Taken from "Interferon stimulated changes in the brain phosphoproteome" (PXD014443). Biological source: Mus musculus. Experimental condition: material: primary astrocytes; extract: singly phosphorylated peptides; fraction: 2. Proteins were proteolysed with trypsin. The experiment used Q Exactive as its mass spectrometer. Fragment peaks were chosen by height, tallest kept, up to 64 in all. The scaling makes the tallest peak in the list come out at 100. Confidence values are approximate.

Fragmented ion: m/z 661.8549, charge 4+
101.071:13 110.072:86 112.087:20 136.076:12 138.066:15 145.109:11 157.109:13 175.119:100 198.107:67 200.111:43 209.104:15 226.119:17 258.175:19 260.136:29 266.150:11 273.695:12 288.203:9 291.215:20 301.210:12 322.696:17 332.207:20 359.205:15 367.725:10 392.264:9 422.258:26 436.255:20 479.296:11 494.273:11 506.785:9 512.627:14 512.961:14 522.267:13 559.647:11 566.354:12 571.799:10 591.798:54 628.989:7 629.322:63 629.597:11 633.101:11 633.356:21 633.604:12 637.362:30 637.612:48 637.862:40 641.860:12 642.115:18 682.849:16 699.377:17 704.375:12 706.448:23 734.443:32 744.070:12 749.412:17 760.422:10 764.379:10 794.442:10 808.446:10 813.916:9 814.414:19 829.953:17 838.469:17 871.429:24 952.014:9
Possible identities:
1) [iTRAQ4plex]-RPPAPAHAS[Phospho]PIRAPEVEELARR - 90%
Mods: an iTRAQ 4-plex tag on the N-terminus and phosphorylation on S9
Molecular formula: C109[13C]3H187N37[15N]O34P
Precursor mass error: +0.9 ppm
Protein match: Nestin (Nes, Q6P5H2)
Position in protein: 161-182
Observed mass: 2643.390 Da
Stretches of unproven order: P2-A4, A8-S9, P10-E17, L19-R21
Ions assigned: y1 175.119, H immonium 110.072, precursor-H3PO4^4+ isotope 637.612, precursor-H3PO4^4+ 2nd isotope 637.862, b6 734.443, precursor-H3PO4^4+ 637.362, a6 706.448, R-NH3 immonium 112.087, b5^2+ 332.207, b7^2+ 436.255, y4^2+ 258.175, y5^2+ 322.696, y15-H3PO4^2+ 838.469, y13^3+ isotope 512.961, y13^3+ 512.627, y1-H2O 157.109, b1 301.210, b4 566.354, internal PPA 266.150, whole tag 145.109, b6^2+ 367.725